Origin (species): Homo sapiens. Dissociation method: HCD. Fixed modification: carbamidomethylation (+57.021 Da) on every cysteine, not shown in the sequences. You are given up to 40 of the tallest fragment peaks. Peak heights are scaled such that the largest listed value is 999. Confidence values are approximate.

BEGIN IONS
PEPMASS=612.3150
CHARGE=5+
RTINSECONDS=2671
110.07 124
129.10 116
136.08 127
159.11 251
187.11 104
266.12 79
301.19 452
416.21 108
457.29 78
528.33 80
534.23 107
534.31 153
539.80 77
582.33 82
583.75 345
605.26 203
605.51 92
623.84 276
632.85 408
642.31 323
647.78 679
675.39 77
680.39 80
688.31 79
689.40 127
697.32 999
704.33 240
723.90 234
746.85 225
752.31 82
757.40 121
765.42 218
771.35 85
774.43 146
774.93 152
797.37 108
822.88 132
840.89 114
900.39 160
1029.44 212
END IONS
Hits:
- SVYKVSRLETTISTVVGAHEEEPEDGPK, 99%
Mods: none; Chemical formula: C132H213N35O48; Monoisotopic mass: 3056.5302 Da; Cleavages seen: 15 of 27; From protein: Substance-P receptor (TACR1, P25103); Location: 347-374; Protein's organism: Homo sapiens; Order not shown by the fragments: S1-V2, Y3-T10, G17-A18, P23-E24, G26-K28
Marked peaks: 301.19 -> y3; 416.21 -> y4; 642.31 -> y6; 771.35 -> y7; 900.39 -> y8; 1029.44 -> y9; 583.75 -> y10^2; 647.78 -> y12^2; 697.32 -> y13^2; 746.85 -> y14^2; 797.37 -> y15^2; 840.89 -> y16^2; 187.11 -> b2; 582.33 -> b10^2; 632.85 -> b11^2; 689.40 -> b12^2; 129.10 -> y1-H2O; 688.31 -> y13-H2O^2; 623.84 -> b11-H2O^2; 680.39 -> b12-H2O^2; 723.90 -> b13-H2O^2; 774.43 -> b14-H2O^2; 159.11 -> a2; 266.12 -> internal GAH; 110.07 -> imm. H; 136.08 -> imm. Y; 774.93 -> b14-H2O^2 iso1